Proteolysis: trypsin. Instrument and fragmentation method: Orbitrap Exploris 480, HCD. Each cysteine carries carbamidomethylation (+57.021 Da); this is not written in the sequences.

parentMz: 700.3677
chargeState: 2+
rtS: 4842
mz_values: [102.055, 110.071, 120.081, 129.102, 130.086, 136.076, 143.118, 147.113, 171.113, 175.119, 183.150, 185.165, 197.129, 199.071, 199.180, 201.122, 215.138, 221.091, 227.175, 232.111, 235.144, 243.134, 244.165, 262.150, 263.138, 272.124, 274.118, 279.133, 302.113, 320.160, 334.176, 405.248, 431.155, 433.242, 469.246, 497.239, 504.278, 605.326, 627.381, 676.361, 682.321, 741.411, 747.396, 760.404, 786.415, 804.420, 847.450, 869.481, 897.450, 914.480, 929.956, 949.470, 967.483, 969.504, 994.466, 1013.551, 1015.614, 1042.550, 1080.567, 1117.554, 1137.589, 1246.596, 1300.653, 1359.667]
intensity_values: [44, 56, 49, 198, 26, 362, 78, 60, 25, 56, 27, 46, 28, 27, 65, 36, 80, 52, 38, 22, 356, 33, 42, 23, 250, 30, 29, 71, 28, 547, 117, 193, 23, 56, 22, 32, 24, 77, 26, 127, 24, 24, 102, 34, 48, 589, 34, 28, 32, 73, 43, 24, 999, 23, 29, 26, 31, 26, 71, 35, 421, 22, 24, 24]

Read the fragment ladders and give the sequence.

The precursor at m/z 700.3677, charge 2+, has a neutral mass of 1398.721 Da.

y series from the C-terminal end, starting value H2O + H+ (19.018):
y1 175.119: +156.101 = R
y2 262.150: +87.031 = S
y4 504.278: +242.128 = tentatively E + L/I, or K + N, order unknown
y5 605.326: +101.048 = T
y6 676.361: +71.035 = A
y7 747.396: +71.035 = A
y8 804.420: +57.024 = G
y9 967.483: +163.063 = Y
y10 1080.567: +113.084 = L/I
y11 1137.589: +57.022 = G
y12 1300.653: +163.064 = Y
The whole peptide (MH+) lies 99.08 above the last y ion, matching V

Series: b; read from: N-terminus; start: a proton (1.007):
b2 263.138: +262.131 = tentatively V + Y, order unknown
b3 320.160: +57.022 = G
b4 433.242: +113.082 = L/I

So far the sequence reads VYGLYGAAT[gap 242.128]SR, with masses in place of the unread parts. L = Leu or Ile.

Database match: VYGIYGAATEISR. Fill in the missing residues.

242.128 = EI (calculated 242.127)
The peptide's calculated mass is 1398.714 Da.

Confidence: high, 99%
Peak assignments:
  102.06 E immonium
  136.08 Y immonium
  143.12 internal GI-28
  171.11 internal GI
  175.12 y1
  201.12 internal IS
  215.14 internal EI-28
  221.09 internal YG
  235.14 a2
  243.13 internal EI
  262.15 y2
  263.14 b2
  320.16 b3
  334.18 internal YGI
  405.25 a4
  433.24 b4
  497.24 internal YGIY
  504.28 y4
  605.33 y5
  676.36 y6
  747.40 y7
  786.42 y8-18
  804.42 y8
  949.47 y9-18
  967.48 y9
  1080.57 y10
  1137.59 y11
  1300.65 y12